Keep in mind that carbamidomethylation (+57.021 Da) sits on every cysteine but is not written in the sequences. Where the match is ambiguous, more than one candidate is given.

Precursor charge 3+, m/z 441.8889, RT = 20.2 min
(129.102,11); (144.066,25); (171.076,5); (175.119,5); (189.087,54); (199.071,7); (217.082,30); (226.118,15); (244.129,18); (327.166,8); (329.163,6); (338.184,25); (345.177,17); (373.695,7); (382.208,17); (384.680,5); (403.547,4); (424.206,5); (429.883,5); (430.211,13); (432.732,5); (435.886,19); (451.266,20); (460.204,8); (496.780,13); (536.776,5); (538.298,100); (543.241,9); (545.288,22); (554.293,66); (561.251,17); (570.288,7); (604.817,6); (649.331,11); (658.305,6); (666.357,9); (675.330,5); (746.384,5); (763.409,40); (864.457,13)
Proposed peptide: DTDKTPQSIYR
Estimated confidence: 99%
Also possible: n/a
Monoisotopic mass: 1322.6466 Da | Precursor mass error: -1.3 ppm | Matched intensity: 87% | Cleavages seen: 10 of 10 | Precursor neutral mass: 1322.645 Da | Order not shown by the fragments: none
Assigned peaks:
m/z 175.119: y1
m/z 189.087: a2
m/z 199.071: b2-H2O
m/z 217.082: b2
m/z 226.118: internal-PQ
m/z 244.129: internal-DK
m/z 327.166: internal-TPQ
m/z 338.184: y2
m/z 345.177: internal-TDK
m/z 373.695: y6-NH3(2+)
m/z 382.208: y6(2+)
m/z 384.680: b7-H2O(2+)
m/z 403.547: y10(3+)
m/z 432.732: y7(2+)
m/z 435.886: parent-H2O(3+)
m/z 451.266: y3
m/z 460.204: b4
m/z 496.780: y8(2+)
m/z 538.298: y4
m/z 543.241: b5-H2O
m/z 545.288: y9-H2O(2+)
m/z 554.293: y9(2+)
m/z 561.251: b5
m/z 604.817: y10(2+)
m/z 649.331: y5-NH3
m/z 658.305: b6
m/z 666.357: y5
m/z 746.384: y6-NH3
m/z 763.409: y6
m/z 864.457: y7

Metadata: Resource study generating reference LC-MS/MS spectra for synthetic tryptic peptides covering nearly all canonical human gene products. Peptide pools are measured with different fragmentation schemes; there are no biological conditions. Sample conditions: run type: standard. The spectra were recorded with HCD fragmentation. Sample: chemically synthesised peptides.